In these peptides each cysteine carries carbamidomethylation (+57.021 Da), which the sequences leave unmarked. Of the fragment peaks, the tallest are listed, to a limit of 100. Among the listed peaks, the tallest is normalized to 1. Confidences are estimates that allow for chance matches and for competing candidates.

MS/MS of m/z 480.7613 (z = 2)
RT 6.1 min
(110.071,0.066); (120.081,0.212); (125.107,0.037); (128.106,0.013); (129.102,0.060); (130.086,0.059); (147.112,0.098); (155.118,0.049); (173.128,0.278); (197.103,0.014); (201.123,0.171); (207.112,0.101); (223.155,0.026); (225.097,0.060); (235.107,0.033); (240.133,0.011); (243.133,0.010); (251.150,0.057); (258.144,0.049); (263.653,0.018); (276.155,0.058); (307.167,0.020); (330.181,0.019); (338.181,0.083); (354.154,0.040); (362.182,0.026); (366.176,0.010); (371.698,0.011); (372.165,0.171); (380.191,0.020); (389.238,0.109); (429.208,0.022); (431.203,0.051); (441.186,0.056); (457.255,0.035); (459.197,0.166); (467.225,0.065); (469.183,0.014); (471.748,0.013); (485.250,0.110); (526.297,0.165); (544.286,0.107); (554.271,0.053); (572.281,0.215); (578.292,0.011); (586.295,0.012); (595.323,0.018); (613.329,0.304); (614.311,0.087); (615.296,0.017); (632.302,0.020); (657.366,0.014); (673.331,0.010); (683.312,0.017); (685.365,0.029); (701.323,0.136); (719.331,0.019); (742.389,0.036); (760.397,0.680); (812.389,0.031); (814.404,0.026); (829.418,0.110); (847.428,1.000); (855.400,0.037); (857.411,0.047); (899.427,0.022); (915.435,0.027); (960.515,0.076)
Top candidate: LSFSHIEK
ID confidence: 99%
Mods: none; Molecular formula: C44H69N11O13; Intensity explained: 86%; Bond coverage: 7 of 7; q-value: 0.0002; Neutral mass: 959.508 Da
Peaks accounted for: 147.112 y1, 276.155 y2, 389.238 y3, 526.297 y4, 263.653 y4 2+, 613.329 y5, 307.167 y5 2+, 760.397 y6, 847.428 y7, 201.123 b2, 572.281 b5, 685.365 b6, 814.404 b7, 129.102 y1-H2O, 130.086 y1-NH3, 258.144 y2-H2O, 595.323 y5-H2O, 742.389 y6-H2O, 371.698 y6-H2O 2+, 829.418 y7-H2O, 330.181 b3-H2O, 554.271 b5-H2O, 173.128 a2, 544.286 a5, 657.366 a6, 960.515 precursor, 197.103 internal SH-CO, 207.112 internal SF-CO, 223.155 internal HI-CO, 225.097 internal SH, 235.107 internal SF, 243.133 internal IE, 251.150 internal HI, 338.181 internal SHI, 354.154 internal FSH-H2O, 362.182 internal HIE-H2O, 372.165 internal FSH, 380.191 internal HIE, 459.197 internal SFSH, 467.225 internal SHIE, 485.250 internal FSHI, 110.071 H immonium, 120.081 F immonium

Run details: Protease used: trypsin. Instrument of acquisition: Orbitrap Fusion Lumos.